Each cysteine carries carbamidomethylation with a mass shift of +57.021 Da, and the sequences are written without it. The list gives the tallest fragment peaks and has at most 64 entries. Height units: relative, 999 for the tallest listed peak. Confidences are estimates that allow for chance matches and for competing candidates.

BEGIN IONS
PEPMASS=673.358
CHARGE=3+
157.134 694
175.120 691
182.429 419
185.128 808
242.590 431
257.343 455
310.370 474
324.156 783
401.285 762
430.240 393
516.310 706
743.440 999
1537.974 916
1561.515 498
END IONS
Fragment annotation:
- 157.134: a2+
- 175.120: y1+
- 185.128: b2+
- 324.156: internal PPE
- 401.285: y3+
- 516.310: y4+
- 743.440: y6+
Candidates: {"IALENPPEFYTNLDIIR": 0.90}
Modifications: none
Monoisotopic mass: 2017.0520 Da
Matched intensity: 60%
Bonds covered: 5 of 16
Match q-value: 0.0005
Precursor neutral mass: 2017.052 Da
Residues the ladder does not order: I1-A2, L3-T11, N12-L13

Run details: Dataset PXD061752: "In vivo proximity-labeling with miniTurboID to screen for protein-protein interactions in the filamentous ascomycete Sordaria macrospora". The sample material stems from Sordaria macrospora. Sample details: material: mycelium, biotin affinity-enriched proteins; medium: Biomalt maize medium. Proteolysis: trypsin. Instrument | Q Exactive HF. The software merged each recognised isotope cluster into one peak at charge 1.